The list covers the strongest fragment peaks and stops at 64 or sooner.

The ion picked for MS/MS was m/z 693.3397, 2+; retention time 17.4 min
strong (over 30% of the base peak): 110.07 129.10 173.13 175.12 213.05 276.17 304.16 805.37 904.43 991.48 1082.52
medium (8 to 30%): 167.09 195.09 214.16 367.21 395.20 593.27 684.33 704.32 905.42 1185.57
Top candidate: TVGHSVTSPEDTR
ID confidence: 0.99
PTMs: none
Monoisotopic mass: 1384.6583 Da
Error: +4.7 ppm
Explained intensity: 65%
Bond coverage: 7 of 12
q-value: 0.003
Precursor neutral mass: 1384.665 Da
Order not fixed by the main ion series: T1-V2, G3-H4, S8-D11
Interpreted peaks: 276.17 (y2) | 991.48 (y9) | 110.07 (H immonium) | 904.43 (y8) | 175.12 (y1) | 173.13 (a2) | 805.37 (y7) | 195.09 (internal GH) | 167.09 (internal GH-CO) | 593.27 (y11++) | 704.32 (y6) | 367.21 (a4) | 684.33 (precursor-H2O++) | 395.20 (b4)

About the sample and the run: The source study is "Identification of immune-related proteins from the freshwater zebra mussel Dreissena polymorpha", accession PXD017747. The sample originates from Dreissena polymorpha. Enzyme used for proteolysis: trypsin. Data were collected on Q Exactive HF.